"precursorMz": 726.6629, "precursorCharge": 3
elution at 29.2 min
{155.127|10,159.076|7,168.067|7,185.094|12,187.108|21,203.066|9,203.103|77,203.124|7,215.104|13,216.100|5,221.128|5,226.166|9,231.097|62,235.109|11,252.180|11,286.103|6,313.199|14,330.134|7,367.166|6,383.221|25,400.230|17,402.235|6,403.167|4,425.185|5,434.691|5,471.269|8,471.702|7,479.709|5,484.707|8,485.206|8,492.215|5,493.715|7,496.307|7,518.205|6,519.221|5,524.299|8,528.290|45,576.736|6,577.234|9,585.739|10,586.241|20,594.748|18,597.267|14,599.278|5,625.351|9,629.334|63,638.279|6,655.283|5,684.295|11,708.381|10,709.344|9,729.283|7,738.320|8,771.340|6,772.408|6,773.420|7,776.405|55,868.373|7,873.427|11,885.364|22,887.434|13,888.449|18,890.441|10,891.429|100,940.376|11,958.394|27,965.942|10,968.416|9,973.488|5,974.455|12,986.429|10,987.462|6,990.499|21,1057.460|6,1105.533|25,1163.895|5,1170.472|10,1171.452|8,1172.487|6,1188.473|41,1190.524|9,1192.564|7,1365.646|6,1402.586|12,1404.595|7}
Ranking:
1. TEGTAHSSNTSDVDFTGASSAK(+8.01) | 99%
Calculated monoisotopic mass: 2176.9600 Da; Intensity explained: 69%; Backbone bonds with an ion: 17 of 21; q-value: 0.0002; From protein: Metal-response element-binding transcription factor 2 (MTF2, Q9Y483); Position in protein: 442-463; Protein's organism: Homo sapiens; Precursor neutral mass: 2176.967 Da
What each peak is: 155.13 [y(1)]; 159.08 [int. GT]; 187.11 [int. DV-CO]; 203.07 [int. SD]; 203.10 [a(2)]; 215.10 [int. DV]; 216.10 [int. NT]; 226.17 [y(2)]; 231.10 [b(2)]; 313.20 [y(3)]; 330.13 [int. DVD]; 400.23 [y(4)]; 471.27 [y(5)]; 484.71 [b(10)-H2O++]; 485.21 [b(10)-NH3++]; 493.72 [b(10)++]; 528.29 [y(6)]; 585.74 [b(12)-H2O++]; 586.24 [b(12)-NH3++]; 594.75 [b(12)++]; 597.27 [b(6)]; 629.33 [y(7)]; 684.30 [b(7)]; 771.34 [b(8)]; 776.41 [y(8)]; 873.43 [y(9)-H2O]; 885.36 [b(9)]; 891.43 [y(9)]; 965.94 [y(20)-NH3++]; 968.42 [b(10)-H2O]; 973.49 [y(10)-NH3]; 974.46 [y(20)++]; 986.43 [b(10)]; 990.50 [y(10)]; 1105.53 [y(11)]; 1170.47 [b(12)-H2O]; 1171.45 [b(12)-NH3]; 1188.47 [b(12)]; 1192.56 [y(12)]; 1402.59 [b(14)]

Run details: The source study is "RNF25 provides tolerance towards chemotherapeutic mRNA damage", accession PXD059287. The sample was sourced from Homo sapiens. The study asks how cells tolerate RNA damage caused by the chemotherapeutic nucleoside analogue azacytidine, and identifies RNF25 as a resistance factor and GCN1/GCN2 as mediators of the integrated stress response. Triple-SILAC-labelled HAP1 cells of different genotypes (control AAVS, RNF25, GCN1 or GCN2 knockout) were treated with cytidine or azacytidine for 4 hours. Labels were pooled, and ubiquitylome (diGly) and phosphoproteome enrichments were analysed. Recorded for this sample: strain: HAP1; material: cells; dose: 5 µM; time: 4 hours; extract: diGly (ubiquitin remnant) peptide enrichment. The digest was prepared with trypsin. Recorded with HCD fragmentation (instrument: Q Exactive Plus).